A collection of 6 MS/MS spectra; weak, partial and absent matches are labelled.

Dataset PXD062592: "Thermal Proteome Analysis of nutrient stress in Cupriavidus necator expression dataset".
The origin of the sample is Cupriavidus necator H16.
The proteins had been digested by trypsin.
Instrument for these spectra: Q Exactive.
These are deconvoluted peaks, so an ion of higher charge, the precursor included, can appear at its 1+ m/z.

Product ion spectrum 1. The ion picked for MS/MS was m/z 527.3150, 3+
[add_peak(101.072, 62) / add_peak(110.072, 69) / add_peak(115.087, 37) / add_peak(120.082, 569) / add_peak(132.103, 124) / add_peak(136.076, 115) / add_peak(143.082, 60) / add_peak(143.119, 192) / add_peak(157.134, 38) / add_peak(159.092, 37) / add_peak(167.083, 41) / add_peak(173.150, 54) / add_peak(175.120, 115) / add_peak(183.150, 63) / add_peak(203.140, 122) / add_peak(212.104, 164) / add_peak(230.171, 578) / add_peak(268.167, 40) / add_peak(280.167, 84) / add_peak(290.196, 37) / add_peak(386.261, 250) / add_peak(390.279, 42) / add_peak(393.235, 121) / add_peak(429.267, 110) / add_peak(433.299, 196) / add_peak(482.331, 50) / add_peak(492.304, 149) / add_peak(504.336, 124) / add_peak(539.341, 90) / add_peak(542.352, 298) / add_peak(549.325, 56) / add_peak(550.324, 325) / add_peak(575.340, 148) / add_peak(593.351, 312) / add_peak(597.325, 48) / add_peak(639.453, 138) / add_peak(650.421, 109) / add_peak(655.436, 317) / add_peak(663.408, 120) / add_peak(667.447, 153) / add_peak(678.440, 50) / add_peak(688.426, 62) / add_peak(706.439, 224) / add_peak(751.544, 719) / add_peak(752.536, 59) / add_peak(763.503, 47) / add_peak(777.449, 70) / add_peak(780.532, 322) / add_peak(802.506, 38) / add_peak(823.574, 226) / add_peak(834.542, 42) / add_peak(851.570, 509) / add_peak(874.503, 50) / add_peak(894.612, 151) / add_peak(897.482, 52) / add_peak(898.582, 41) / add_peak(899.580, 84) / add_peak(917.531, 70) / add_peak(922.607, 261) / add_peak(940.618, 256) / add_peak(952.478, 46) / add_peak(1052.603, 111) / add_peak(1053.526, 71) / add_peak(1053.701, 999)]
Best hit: (tmt)-GAALLFASDAGK(tmt) at M+1
Confidence in the match: 75%
Runners-up: other, 25%
Identified fragments:
[add_peak(101.072, 62) (unknown) / add_peak(110.072, 69) (unknown) / add_peak(115.087, 37) (unknown) / add_peak(120.082, 569) (Imm-F) / add_peak(132.103, 124) (unknown) / add_peak(136.076, 115) (unknown) / add_peak(143.082, 60) (unknown) / add_peak(143.119, 192) (unknown) / add_peak(157.134, 38) (unknown) / add_peak(159.092, 37) (unknown) / add_peak(167.083, 41) (unknown) / add_peak(173.150, 54) (unknown) / add_peak(175.120, 115) (unknown) / add_peak(183.150, 63) (unknown) / add_peak(203.140, 122) (unknown) / add_peak(212.104, 164) (unknown) / add_peak(230.171, 578) (cleaved tag) / add_peak(268.167, 40) (unknown) / add_peak(280.167, 84) (unknown) / add_peak(290.196, 37) (unknown) / add_peak(386.261, 250) (unknown) / add_peak(390.279, 42) (unknown) / add_peak(393.235, 121) (unknown) / add_peak(429.267, 110) (b3) / add_peak(433.299, 196) (y2) / add_peak(482.331, 50) (unknown) / add_peak(492.304, 149) (unknown) / add_peak(504.336, 124) (y3) / add_peak(539.341, 90) (unknown) / add_peak(542.352, 298) (b4) / add_peak(549.325, 56) (unknown) / add_peak(550.324, 325) (unknown) / add_peak(575.340, 148) (unknown) / add_peak(593.351, 312) (unknown) / add_peak(597.325, 48) (unknown) / add_peak(639.453, 138) (unknown) / add_peak(650.421, 109) (unknown) / add_peak(655.436, 317) (b5) / add_peak(663.408, 120) (unknown) / add_peak(667.447, 153) (unknown) / add_peak(678.440, 50) (unknown) / add_peak(688.426, 62) (unknown) / add_peak(706.439, 224) (unknown) / add_peak(751.544, 719) (unknown) / add_peak(752.536, 59) (unknown) / add_peak(763.503, 47) (unknown) / add_peak(777.449, 70) (unknown) / add_peak(780.532, 322) (unknown) / add_peak(802.506, 38) (b6) / add_peak(823.574, 226) (unknown) / add_peak(834.542, 42) (unknown) / add_peak(851.570, 509) (unknown) / add_peak(874.503, 50) (unknown) / add_peak(894.612, 151) (unknown) / add_peak(897.482, 52) (unknown) / add_peak(898.582, 41) (unknown) / add_peak(899.580, 84) (unknown) / add_peak(917.531, 70) (unknown) / add_peak(922.607, 261) (unknown) / add_peak(940.618, 256) (unknown) / add_peak(952.478, 46) (unknown) / add_peak(1052.603, 111) (unknown) / add_peak(1053.526, 71) (unknown) / add_peak(1053.701, 999) (unknown)]

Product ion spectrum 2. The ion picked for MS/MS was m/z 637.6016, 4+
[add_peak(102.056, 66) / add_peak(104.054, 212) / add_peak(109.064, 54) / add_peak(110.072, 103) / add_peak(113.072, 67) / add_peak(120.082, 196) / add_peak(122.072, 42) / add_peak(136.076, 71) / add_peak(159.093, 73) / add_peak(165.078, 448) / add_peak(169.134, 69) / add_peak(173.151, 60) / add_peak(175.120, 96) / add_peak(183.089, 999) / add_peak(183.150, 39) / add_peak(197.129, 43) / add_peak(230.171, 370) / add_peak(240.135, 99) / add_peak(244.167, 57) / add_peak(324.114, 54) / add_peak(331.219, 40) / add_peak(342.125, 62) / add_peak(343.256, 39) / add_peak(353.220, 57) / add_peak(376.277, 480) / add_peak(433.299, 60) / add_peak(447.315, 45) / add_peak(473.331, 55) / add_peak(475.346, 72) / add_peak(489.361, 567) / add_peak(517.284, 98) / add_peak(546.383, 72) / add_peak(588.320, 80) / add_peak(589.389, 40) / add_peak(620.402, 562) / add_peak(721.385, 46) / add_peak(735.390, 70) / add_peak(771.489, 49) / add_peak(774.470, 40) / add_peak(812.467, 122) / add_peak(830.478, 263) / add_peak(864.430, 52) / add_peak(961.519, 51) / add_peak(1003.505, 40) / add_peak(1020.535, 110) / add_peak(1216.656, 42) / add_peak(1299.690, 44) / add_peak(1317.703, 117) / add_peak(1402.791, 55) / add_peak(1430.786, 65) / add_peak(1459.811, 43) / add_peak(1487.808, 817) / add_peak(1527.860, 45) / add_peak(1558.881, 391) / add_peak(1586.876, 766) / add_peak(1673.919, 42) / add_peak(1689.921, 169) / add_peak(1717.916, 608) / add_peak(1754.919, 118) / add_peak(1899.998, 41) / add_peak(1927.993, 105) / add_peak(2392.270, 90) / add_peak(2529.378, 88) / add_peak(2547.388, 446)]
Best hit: (tmt)-TGEAFERPVTLGVMH(cam)M(ox)LK(tmt)
Confidence in the match: 70%
Runners-up: other, 30%
Identified fragments:
[add_peak(102.056, 66) (Imm-E) / add_peak(104.054, 212) (Imm-M) / add_peak(109.064, 54) (unknown) / add_peak(110.072, 103) (Imm-H) / add_peak(113.072, 67) (unknown) / add_peak(120.082, 196) (Imm-F) / add_peak(122.072, 42) (unknown) / add_peak(136.076, 71) (unknown) / add_peak(159.093, 73) (unknown) / add_peak(165.078, 448) (unknown) / add_peak(169.134, 69) (internal PV-CO) / add_peak(173.151, 60) (unknown) / add_peak(175.120, 96) (unknown) / add_peak(183.089, 999) (unknown) / add_peak(183.150, 39) (unknown) / add_peak(197.129, 43) (internal PV) / add_peak(230.171, 370) (cleaved tag) / add_peak(240.135, 99) (unknown) / add_peak(244.167, 57) (unknown) / add_peak(324.114, 54) (unknown) / add_peak(331.219, 40) (b1) / add_peak(342.125, 62) (internal H(cam)M(ox)) / add_peak(343.256, 39) (unknown) / add_peak(353.220, 57) (unknown) / add_peak(376.277, 480) (y1) / add_peak(433.299, 60) (unknown) / add_peak(447.315, 45) (unknown) / add_peak(473.331, 55) (unknown) / add_peak(475.346, 72) (unknown) / add_peak(489.361, 567) (y2) / add_peak(517.284, 98) (b3) / add_peak(546.383, 72) (unknown) / add_peak(588.320, 80) (b4) / add_peak(589.389, 40) (unknown) / add_peak(620.402, 562) (unknown) / add_peak(721.385, 46) (unknown) / add_peak(735.390, 70) (b5) / add_peak(771.489, 49) (unknown) / add_peak(774.470, 40) (unknown) / add_peak(812.467, 122) (y4-H2O) / add_peak(830.478, 263) (y4) / add_peak(864.430, 52) (b6) / add_peak(961.519, 51) (y5) / add_peak(1003.505, 40) (b7-NH3) / add_peak(1020.535, 110) (b7) / add_peak(1216.656, 42) (b9) / add_peak(1299.690, 44) (b10-H2O) / add_peak(1317.703, 117) (b10) / add_peak(1402.791, 55) (a11) / add_peak(1430.786, 65) (b11) / add_peak(1459.811, 43) (a12) / add_peak(1487.808, 817) (b12) / add_peak(1527.860, 45) (y11) / add_peak(1558.881, 391) (a13) / add_peak(1586.876, 766) (b13) / add_peak(1673.919, 42) (unknown) / add_peak(1689.921, 169) (a14) / add_peak(1717.916, 608) (b14) / add_peak(1754.919, 118) (unknown) / add_peak(1899.998, 41) (unknown) / add_peak(1927.993, 105) (unknown) / add_peak(2392.270, 90) (unknown) / add_peak(2529.378, 88) (unknown) / add_peak(2547.388, 446) (p)]

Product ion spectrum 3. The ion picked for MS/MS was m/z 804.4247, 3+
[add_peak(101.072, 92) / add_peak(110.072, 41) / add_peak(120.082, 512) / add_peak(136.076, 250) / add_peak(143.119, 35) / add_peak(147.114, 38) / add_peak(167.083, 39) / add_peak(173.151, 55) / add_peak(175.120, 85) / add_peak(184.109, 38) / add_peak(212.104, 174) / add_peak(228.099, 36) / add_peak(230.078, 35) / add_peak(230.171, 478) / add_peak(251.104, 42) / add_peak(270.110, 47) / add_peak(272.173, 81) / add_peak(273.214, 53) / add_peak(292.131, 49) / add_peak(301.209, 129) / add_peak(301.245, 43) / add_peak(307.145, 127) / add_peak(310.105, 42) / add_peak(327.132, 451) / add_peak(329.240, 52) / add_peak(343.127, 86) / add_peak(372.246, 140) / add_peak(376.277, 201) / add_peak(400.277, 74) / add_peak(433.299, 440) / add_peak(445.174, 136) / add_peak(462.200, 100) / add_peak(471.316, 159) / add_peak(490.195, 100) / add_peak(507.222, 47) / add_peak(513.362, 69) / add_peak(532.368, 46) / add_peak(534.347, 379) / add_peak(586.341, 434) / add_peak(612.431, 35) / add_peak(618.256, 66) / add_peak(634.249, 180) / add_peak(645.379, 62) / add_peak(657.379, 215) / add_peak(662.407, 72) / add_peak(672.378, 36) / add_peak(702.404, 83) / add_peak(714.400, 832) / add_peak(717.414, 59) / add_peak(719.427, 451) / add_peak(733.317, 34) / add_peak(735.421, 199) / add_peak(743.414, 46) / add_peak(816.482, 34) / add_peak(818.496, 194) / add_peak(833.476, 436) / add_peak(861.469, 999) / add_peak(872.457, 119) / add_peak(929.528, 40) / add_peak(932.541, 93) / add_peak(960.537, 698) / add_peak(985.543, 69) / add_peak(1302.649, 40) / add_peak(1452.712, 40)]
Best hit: (tmt)-AAVDAGFVP(ox)NDYQVGQTGK(tmt)
Confidence in the match: 70%
Runners-up: other, 30%
Identified fragments:
[add_peak(101.072, 92) (Imm-Q) / add_peak(110.072, 41) (unknown) / add_peak(120.082, 512) (Imm-F) / add_peak(136.076, 250) (Imm-Y) / add_peak(143.119, 35) (unknown) / add_peak(147.114, 38) (unknown) / add_peak(167.083, 39) (unknown) / add_peak(173.151, 55) (unknown) / add_peak(175.120, 85) (unknown) / add_peak(184.109, 38) (unknown) / add_peak(212.104, 174) (unknown) / add_peak(228.099, 36) (internal P(ox)N) / add_peak(230.078, 35) (internal ND) / add_peak(230.171, 478) (cleaved tag) / add_peak(251.104, 42) (unknown) / add_peak(270.110, 47) (unknown) / add_peak(272.173, 81) (unknown) / add_peak(273.214, 53) (a1) / add_peak(292.131, 49) (internal YQ) / add_peak(301.209, 129) (b1) / add_peak(301.245, 43) (unknown) / add_peak(307.145, 127) (unknown) / add_peak(310.105, 42) (unknown) / add_peak(327.132, 451) (unknown) / add_peak(329.240, 52) (unknown) / add_peak(343.127, 86) (internal P(ox)ND) / add_peak(372.246, 140) (b2) / add_peak(376.277, 201) (y1) / add_peak(400.277, 74) (unknown) / add_peak(433.299, 440) (y2) / add_peak(445.174, 136) (unknown) / add_peak(462.200, 100) (unknown) / add_peak(471.316, 159) (b3) / add_peak(490.195, 100) (unknown) / add_peak(507.222, 47) (unknown) / add_peak(513.362, 69) (unknown) / add_peak(532.368, 46) (unknown) / add_peak(534.347, 379) (y3) / add_peak(586.341, 434) (b4) / add_peak(612.431, 35) (unknown) / add_peak(618.256, 66) (unknown) / add_peak(634.249, 180) (internal P(ox)NDYQ) / add_peak(645.379, 62) (y4-NH3) / add_peak(657.379, 215) (b5) / add_peak(662.407, 72) (y4) / add_peak(672.378, 36) (unknown) / add_peak(702.404, 83) (y5-NH3) / add_peak(714.400, 832) (b6) / add_peak(717.414, 59) (unknown) / add_peak(719.427, 451) (y5) / add_peak(733.317, 34) (internal P(ox)NDYQV) / add_peak(735.421, 199) (unknown) / add_peak(743.414, 46) (unknown) / add_peak(816.482, 34) (unknown) / add_peak(818.496, 194) (y6) / add_peak(833.476, 436) (a7) / add_peak(861.469, 999) (b7) / add_peak(872.457, 119) (unknown) / add_peak(929.528, 40) (y7-NH3) / add_peak(932.541, 93) (a8) / add_peak(960.537, 698) (b8) / add_peak(985.543, 69) (unknown) / add_peak(1302.649, 40) (b11) / add_peak(1452.712, 40) (unknown)]

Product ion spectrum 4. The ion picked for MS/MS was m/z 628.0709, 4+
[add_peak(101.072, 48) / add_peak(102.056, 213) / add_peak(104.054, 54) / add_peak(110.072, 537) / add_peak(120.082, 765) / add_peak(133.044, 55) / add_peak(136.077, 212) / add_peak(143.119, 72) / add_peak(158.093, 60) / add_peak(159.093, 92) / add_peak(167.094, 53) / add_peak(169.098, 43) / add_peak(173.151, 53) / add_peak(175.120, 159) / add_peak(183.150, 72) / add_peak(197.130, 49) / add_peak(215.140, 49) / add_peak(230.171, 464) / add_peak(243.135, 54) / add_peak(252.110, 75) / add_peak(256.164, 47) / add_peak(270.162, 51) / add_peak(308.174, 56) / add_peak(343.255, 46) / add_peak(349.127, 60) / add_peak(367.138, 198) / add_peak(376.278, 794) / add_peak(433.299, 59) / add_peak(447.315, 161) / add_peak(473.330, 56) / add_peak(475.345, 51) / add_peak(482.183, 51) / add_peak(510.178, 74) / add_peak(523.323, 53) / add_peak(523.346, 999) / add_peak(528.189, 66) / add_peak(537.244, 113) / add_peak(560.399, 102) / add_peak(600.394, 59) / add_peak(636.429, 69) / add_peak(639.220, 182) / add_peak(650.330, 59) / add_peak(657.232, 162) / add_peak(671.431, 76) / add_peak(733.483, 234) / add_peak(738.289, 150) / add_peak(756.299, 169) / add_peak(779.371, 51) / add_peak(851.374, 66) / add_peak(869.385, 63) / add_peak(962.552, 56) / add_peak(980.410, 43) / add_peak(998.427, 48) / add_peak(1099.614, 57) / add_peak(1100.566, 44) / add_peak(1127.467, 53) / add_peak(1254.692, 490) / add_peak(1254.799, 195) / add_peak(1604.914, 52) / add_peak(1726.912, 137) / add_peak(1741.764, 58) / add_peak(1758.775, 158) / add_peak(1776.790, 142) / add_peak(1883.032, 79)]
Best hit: ETC(cam)HEVLEELGLHNDPLFK(tmt)
Confidence in the match: 99%
Runners-up: none in contention
PTMs: carbamidomethylation on C3 and a TMT 6/10/11-plex tag on K19 | Chemical formula: C108[13C]4H174N27[15N]O35S | Calculated monoisotopic mass: 2508.2522 Da | Share of listed intensity explained: 66% | Residues whose order the peaks leave open: E1-H4, L10-L12, N14-D15
Identified fragments:
[add_peak(101.072, 48) (unknown) / add_peak(102.056, 213) (a1) / add_peak(104.054, 54) (unknown) / add_peak(110.072, 537) (Imm-H) / add_peak(120.082, 765) (Imm-F) / add_peak(133.044, 55) (Imm-C(cam)) / add_peak(136.077, 212) (unknown) / add_peak(143.119, 72) (unknown) / add_peak(158.093, 60) (unknown) / add_peak(159.093, 92) (unknown) / add_peak(167.094, 53) (unknown) / add_peak(169.098, 43) (unknown) / add_peak(173.151, 53) (unknown) / add_peak(175.120, 159) (unknown) / add_peak(183.150, 72) (unknown) / add_peak(197.130, 49) (unknown) / add_peak(215.140, 49) (internal LE-CO) / add_peak(230.171, 464) (cleaved tag) / add_peak(243.135, 54) (internal LE) / add_peak(252.110, 75) (internal HN) / add_peak(256.164, 47) (unknown) / add_peak(270.162, 51) (unknown) / add_peak(308.174, 56) (internal GLH) / add_peak(343.255, 46) (unknown) / add_peak(349.127, 60) (unknown) / add_peak(367.138, 198) (internal HND) / add_peak(376.278, 794) (y1) / add_peak(433.299, 59) (unknown) / add_peak(447.315, 161) (unknown) / add_peak(473.330, 56) (unknown) / add_peak(475.345, 51) (unknown) / add_peak(482.183, 51) (unknown) / add_peak(510.178, 74) (b4-H2O) / add_peak(523.323, 53) (unknown) / add_peak(523.346, 999) (y2) / add_peak(528.189, 66) (b4) / add_peak(537.244, 113) (unknown) / add_peak(560.399, 102) (unknown) / add_peak(600.394, 59) (unknown) / add_peak(636.429, 69) (y3) / add_peak(639.220, 182) (b5-H2O) / add_peak(650.330, 59) (unknown) / add_peak(657.232, 162) (b5) / add_peak(671.431, 76) (unknown) / add_peak(733.483, 234) (y4) / add_peak(738.289, 150) (b6-H2O) / add_peak(756.299, 169) (b6) / add_peak(779.371, 51) (unknown) / add_peak(851.374, 66) (b7-H2O) / add_peak(869.385, 63) (b7) / add_peak(962.552, 56) (y6) / add_peak(980.410, 43) (b8-H2O) / add_peak(998.427, 48) (b8) / add_peak(1099.614, 57) (y7) / add_peak(1100.566, 44) (unknown) / add_peak(1127.467, 53) (b9) / add_peak(1254.692, 490) (unknown) / add_peak(1254.799, 195) (unknown) / add_peak(1604.914, 52) (unknown) / add_peak(1726.912, 137) (unknown) / add_peak(1741.764, 58) (unknown) / add_peak(1758.775, 158) (b15-H2O) / add_peak(1776.790, 142) (b15) / add_peak(1883.032, 79) (unknown)]

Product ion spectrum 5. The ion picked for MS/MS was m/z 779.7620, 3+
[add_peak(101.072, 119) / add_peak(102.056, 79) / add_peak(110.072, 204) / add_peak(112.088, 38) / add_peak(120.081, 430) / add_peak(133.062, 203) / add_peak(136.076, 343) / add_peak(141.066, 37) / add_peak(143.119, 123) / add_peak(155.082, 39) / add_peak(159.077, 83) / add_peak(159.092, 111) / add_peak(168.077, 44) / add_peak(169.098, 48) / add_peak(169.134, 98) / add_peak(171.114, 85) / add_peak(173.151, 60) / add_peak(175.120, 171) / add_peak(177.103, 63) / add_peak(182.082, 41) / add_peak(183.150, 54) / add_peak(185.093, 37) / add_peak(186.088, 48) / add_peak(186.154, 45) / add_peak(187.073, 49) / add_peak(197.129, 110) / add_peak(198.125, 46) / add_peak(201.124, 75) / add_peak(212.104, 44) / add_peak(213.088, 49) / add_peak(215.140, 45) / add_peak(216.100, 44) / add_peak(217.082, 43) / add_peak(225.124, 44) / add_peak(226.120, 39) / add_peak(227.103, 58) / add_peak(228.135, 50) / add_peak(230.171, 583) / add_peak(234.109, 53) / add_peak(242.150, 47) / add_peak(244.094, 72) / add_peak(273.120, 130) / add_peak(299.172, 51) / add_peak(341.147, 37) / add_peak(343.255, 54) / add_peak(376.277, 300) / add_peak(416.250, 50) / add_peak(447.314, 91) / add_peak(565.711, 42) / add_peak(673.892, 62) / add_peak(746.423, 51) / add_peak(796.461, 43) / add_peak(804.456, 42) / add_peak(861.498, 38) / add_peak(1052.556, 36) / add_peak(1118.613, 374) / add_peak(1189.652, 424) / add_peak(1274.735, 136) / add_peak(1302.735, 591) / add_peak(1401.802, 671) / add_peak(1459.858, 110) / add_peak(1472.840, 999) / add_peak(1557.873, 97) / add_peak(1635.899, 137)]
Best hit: (tmt)-GK(tmt)TEEDALVAYLQGLGTN
Confidence in the match: 90%
Runners-up: none in contention
PTMs: a TMT 6/10/11-plex tag on the N-terminus and a TMT 6/10/11-plex tag on K2 | Chemical formula: C97[13C]8H171N23[15N]2O34 | Calculated monoisotopic mass: 2336.2629 Da | Share of listed intensity explained: 64% | Cleavage: one end was not made by the enzyme | Residues whose order the peaks leave open: G1-D6, L12-G16
Identified fragments:
[add_peak(101.072, 119) (Imm-Q) / add_peak(102.056, 79) (Imm-E) / add_peak(110.072, 204) (unknown) / add_peak(112.088, 38) (unknown) / add_peak(120.081, 430) (unknown) / add_peak(133.062, 203) (y1) / add_peak(136.076, 343) (Imm-Y) / add_peak(141.066, 37) (internal GT-H2O) / add_peak(143.119, 123) (internal VA-CO) / add_peak(155.082, 39) (unknown) / add_peak(159.077, 83) (internal GT) / add_peak(159.092, 111) (unknown) / add_peak(168.077, 44) (unknown) / add_peak(169.098, 48) (unknown) / add_peak(169.134, 98) (unknown) / add_peak(171.114, 85) (internal VA) / add_peak(173.151, 60) (unknown) / add_peak(175.120, 171) (unknown) / add_peak(177.103, 63) (unknown) / add_peak(182.082, 41) (unknown) / add_peak(183.150, 54) (unknown) / add_peak(185.093, 37) (unknown) / add_peak(186.088, 48) (internal QG) / add_peak(186.154, 45) (unknown) / add_peak(187.073, 49) (internal DA) / add_peak(197.129, 110) (unknown) / add_peak(198.125, 46) (unknown) / add_peak(201.124, 75) (unknown) / add_peak(212.104, 44) (unknown) / add_peak(213.088, 49) (unknown) / add_peak(215.140, 45) (unknown) / add_peak(216.100, 44) (y2-H2O) / add_peak(217.082, 43) (y2-NH3) / add_peak(225.124, 44) (unknown) / add_peak(226.120, 39) (unknown) / add_peak(227.103, 58) (unknown) / add_peak(228.135, 50) (internal GLG) / add_peak(230.171, 583) (cleaved tag) / add_peak(234.109, 53) (y2) / add_peak(242.150, 47) (internal LQ) / add_peak(244.094, 72) (unknown) / add_peak(273.120, 130) (y3-H2O) / add_peak(299.172, 51) (internal LQG) / add_peak(341.147, 37) (unknown) / add_peak(343.255, 54) (unknown) / add_peak(376.277, 300) (unknown) / add_peak(416.250, 50) (unknown) / add_peak(447.314, 91) (unknown) / add_peak(565.711, 42) (unknown) / add_peak(673.892, 62) (unknown) / add_peak(746.423, 51) (unknown) / add_peak(796.461, 43) (unknown) / add_peak(804.456, 42) (unknown) / add_peak(861.498, 38) (unknown) / add_peak(1052.556, 36) (unknown) / add_peak(1118.613, 374) (b6) / add_peak(1189.652, 424) (b7) / add_peak(1274.735, 136) (a8) / add_peak(1302.735, 591) (b8) / add_peak(1401.802, 671) (b9) / add_peak(1459.858, 110) (unknown) / add_peak(1472.840, 999) (b10) / add_peak(1557.873, 97) (unknown) / add_peak(1635.899, 137) (b11)]

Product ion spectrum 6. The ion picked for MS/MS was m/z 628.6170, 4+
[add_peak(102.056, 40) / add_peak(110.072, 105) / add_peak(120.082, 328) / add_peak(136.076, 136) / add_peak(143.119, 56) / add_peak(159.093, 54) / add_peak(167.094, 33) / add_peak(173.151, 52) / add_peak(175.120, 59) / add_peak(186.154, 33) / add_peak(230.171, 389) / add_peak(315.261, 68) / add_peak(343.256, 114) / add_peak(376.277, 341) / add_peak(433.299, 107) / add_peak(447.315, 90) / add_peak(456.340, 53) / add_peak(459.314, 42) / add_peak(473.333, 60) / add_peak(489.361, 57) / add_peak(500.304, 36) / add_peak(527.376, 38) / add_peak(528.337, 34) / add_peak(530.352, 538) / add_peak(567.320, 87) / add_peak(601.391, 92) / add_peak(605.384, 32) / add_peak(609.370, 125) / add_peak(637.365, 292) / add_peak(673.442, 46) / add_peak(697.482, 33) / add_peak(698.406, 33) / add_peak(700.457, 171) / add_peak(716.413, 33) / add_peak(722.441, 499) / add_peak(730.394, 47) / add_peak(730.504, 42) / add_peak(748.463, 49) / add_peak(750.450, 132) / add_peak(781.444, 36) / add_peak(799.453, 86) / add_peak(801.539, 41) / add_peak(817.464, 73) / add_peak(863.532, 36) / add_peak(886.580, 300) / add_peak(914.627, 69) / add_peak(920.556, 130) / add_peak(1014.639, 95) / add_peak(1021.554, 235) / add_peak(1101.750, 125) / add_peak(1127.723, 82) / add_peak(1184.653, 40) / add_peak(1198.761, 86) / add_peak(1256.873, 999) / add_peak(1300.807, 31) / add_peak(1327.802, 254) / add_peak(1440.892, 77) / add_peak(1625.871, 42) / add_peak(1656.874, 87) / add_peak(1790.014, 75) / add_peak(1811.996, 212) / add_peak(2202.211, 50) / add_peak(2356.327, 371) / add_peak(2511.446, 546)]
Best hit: (tmt)-AK(tmt)LDQLAELYADPNIK(tmt) + a sodium ion in place of a proton (+21.982 Da) (site open)
Confidence in the match: 90%
Runners-up: none in contention
Identified fragments:
[add_peak(102.056, 40) (Imm-E) / add_peak(110.072, 105) (unknown) / add_peak(120.082, 328) (unknown) / add_peak(136.076, 136) (Imm-Y) / add_peak(143.119, 56) (unknown) / add_peak(159.093, 54) (unknown) / add_peak(167.094, 33) (unknown) / add_peak(173.151, 52) (unknown) / add_peak(175.120, 59) (unknown) / add_peak(186.154, 33) (unknown) / add_peak(230.171, 389) (cleaved tag) / add_peak(315.261, 68) (unknown) / add_peak(343.256, 114) (unknown) / add_peak(376.277, 341) (y1) / add_peak(433.299, 107) (unknown) / add_peak(447.315, 90) (unknown) / add_peak(456.340, 53) (unknown) / add_peak(459.314, 42) (unknown) / add_peak(473.333, 60) (unknown) / add_peak(489.361, 57) (y2) / add_peak(500.304, 36) (unknown) / add_peak(527.376, 38) (unknown) / add_peak(528.337, 34) (unknown) / add_peak(530.352, 538) (unknown) / add_peak(567.320, 87) (unknown) / add_peak(601.391, 92) (unknown) / add_peak(605.384, 32) (unknown) / add_peak(609.370, 125) (unknown) / add_peak(637.365, 292) (unknown) / add_peak(673.442, 46) (unknown) / add_peak(697.482, 33) (unknown) / add_peak(698.406, 33) (unknown) / add_peak(700.457, 171) (y4) / add_peak(716.413, 33) (unknown) / add_peak(722.441, 499) (unknown) / add_peak(730.394, 47) (unknown) / add_peak(730.504, 42) (unknown) / add_peak(748.463, 49) (unknown) / add_peak(750.450, 132) (unknown) / add_peak(781.444, 36) (unknown) / add_peak(799.453, 86) (unknown) / add_peak(801.539, 41) (unknown) / add_peak(817.464, 73) (unknown) / add_peak(863.532, 36) (unknown) / add_peak(886.580, 300) (b4) / add_peak(914.627, 69) (unknown) / add_peak(920.556, 130) (unknown) / add_peak(1014.639, 95) (b5) / add_peak(1021.554, 235) (unknown) / add_peak(1101.750, 125) (unknown) / add_peak(1127.723, 82) (b6) / add_peak(1184.653, 40) (y8) / add_peak(1198.761, 86) (b7) / add_peak(1256.873, 999) (unknown) / add_peak(1300.807, 31) (unknown) / add_peak(1327.802, 254) (b8) / add_peak(1440.892, 77) (b9) / add_peak(1625.871, 42) (y12) / add_peak(1656.874, 87) (unknown) / add_peak(1790.014, 75) (unknown) / add_peak(1811.996, 212) (b12) / add_peak(2202.211, 50) (unknown) / add_peak(2356.327, 371) (unknown) / add_peak(2511.446, 546) (p)]